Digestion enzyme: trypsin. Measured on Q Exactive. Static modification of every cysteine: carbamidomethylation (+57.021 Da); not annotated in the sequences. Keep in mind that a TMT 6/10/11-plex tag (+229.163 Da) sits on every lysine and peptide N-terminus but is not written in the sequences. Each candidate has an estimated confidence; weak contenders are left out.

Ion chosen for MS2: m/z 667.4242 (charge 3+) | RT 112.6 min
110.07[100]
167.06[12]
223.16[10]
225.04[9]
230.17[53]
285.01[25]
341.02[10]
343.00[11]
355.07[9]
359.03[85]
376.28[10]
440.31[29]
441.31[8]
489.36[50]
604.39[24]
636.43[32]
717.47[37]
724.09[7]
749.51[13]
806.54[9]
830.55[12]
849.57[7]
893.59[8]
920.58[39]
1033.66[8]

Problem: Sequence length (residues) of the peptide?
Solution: 14 amino acid residues.

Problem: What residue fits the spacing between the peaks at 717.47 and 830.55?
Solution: It works out to 113.08, which fits leucine or isoleucine (L/I) (residue mass 113.08).

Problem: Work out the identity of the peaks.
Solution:
y1: 376.28
y2: 489.36
y3: 604.39
y4: 717.47
y5: 830.55
b2: 440.31
b4: 636.43
b5: 749.51
b6: 806.54
b7: 920.58
b8: 1033.66
imm. H: 110.07
intact tag: 230.17

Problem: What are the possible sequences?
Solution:
1. PLPVLGNLHILDLK - secure, 99%

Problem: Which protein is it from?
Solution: Cytochrome P450 2K22 (cyp2k22, A0AC58J0Y3), residues 46 to 59.

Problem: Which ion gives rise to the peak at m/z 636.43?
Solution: The ion b4 gives the peak at m/z 636.43; it corresponds to the first 4 residues (PLPV), charge 1+.

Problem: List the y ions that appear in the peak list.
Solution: y1, y2, y3, y4 and y5.

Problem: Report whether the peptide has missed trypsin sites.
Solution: Missed cleavages: none.